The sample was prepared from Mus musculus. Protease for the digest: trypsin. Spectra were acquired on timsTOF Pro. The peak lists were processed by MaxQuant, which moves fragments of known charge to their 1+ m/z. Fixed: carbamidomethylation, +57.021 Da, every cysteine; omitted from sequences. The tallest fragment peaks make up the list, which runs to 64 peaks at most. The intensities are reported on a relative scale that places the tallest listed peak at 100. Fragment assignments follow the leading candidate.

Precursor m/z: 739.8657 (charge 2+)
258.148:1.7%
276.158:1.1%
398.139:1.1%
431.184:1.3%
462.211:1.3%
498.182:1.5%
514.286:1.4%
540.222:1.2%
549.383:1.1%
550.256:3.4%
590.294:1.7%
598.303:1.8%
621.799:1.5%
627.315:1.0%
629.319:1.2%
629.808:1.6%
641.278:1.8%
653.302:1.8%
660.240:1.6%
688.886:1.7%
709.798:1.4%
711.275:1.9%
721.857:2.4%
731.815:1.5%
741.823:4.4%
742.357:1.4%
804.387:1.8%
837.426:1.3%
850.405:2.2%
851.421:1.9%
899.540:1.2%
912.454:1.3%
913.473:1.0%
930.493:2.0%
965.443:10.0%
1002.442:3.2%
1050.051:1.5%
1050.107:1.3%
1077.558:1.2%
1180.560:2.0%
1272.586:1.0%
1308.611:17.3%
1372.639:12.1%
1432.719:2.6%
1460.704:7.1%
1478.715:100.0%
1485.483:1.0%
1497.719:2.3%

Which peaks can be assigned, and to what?
y(2) +EK (276.158), y(4) +GE (462.211), y(8) (850.405), y(9) +D (965.443), y(10)^2 +K[+86.0368] (590.294), y(11) +E (1308.611), b(4) (514.286), b(5) +D (629.319), b(8) +TSL (930.493), y(2)-H2O (258.148), b(8)-H2O (912.454), parent (1478.715)

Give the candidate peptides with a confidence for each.
AVEK[+86.0368]DTSLSGEEK
Confidence: 90%

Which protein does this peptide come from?
Transmembrane and coiled-coil domain-containing protein 3 (Tmco3, Q8BH01), residues 77 to 89.

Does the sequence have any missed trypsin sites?
None.

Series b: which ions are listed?
b4, b5 and b8.

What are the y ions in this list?
y2, y4, y8, y9, y10 and y11.